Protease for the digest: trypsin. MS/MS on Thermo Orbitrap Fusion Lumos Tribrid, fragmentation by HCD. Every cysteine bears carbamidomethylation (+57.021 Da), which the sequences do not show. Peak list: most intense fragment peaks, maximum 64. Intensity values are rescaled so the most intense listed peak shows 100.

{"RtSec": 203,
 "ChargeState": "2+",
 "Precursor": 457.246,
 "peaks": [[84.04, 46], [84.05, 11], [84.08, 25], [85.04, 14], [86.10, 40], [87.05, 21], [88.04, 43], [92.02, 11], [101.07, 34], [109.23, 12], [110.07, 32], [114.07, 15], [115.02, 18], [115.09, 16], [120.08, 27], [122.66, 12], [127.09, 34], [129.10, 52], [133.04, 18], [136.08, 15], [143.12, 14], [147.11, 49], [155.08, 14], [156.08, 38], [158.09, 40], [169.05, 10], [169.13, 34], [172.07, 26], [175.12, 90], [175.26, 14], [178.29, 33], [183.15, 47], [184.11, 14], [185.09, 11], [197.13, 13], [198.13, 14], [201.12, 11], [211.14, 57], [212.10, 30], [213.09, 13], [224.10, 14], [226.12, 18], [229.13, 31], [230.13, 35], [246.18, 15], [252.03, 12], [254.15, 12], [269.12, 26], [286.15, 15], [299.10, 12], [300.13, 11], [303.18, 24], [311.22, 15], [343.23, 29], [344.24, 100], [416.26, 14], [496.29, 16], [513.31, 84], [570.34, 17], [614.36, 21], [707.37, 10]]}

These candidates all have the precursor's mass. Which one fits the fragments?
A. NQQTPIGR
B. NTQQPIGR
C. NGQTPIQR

Option C: NGQTPIQR. Matching the b and y ions to the spectrum gives 1 for A, 2 for B and 7 for C.

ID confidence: secure, 99%
Marked peaks:
* 175.12 = y1+
* 303.18 = y2+
* 416.26 = y3+
* 513.31 = y4+
* 614.36 = y5+
* 172.07 = b2+
* 300.13 = b3+
* 158.09 = y1-NH3+
* 286.15 = y2-NH3+
* 496.29 = y4-NH3+
* 87.05 = a1+
* 84.04 = Imm-Q-NH3
* 86.10 = Imm-L/I
* 101.07 = Imm-Q